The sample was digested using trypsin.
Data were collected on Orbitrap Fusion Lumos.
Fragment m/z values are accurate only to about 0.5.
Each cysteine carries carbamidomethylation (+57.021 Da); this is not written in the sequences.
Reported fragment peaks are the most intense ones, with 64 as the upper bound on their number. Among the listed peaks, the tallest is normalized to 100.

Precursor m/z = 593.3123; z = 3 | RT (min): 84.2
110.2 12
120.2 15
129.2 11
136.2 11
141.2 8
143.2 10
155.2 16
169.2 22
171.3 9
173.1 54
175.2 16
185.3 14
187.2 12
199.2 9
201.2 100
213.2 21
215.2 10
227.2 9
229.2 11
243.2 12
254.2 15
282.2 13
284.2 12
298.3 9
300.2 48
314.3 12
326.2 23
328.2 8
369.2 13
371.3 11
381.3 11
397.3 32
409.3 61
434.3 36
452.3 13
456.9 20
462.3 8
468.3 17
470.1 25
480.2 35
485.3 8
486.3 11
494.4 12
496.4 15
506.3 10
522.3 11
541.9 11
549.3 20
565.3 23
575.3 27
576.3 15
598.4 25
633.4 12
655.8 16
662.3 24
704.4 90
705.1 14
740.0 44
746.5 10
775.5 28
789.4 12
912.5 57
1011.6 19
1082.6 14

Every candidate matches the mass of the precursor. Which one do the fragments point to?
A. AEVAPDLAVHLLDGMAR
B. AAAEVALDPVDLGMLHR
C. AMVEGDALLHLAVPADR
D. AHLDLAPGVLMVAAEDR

Candidate A.

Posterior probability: 99%
Explained peaks:
110.2 → imm H
173.1 → a2
175.2 → y1
201.2 → b2
229.2 → y2-NH3
282.2 → b3-H2O
300.2 → b3
371.3 → b4
434.3 → y4
456.9 → y8++
468.3 → b5
506.3 → y9++
541.9 → y10++
549.3 → y5
565.3 → b6-H2O
598.4 → y11++
655.8 → y12++
662.3 → y6
704.4 → y13++
740.0 → y14++
775.5 → y7
789.4 → y15++
912.5 → y8
1011.6 → y9
1082.6 → y10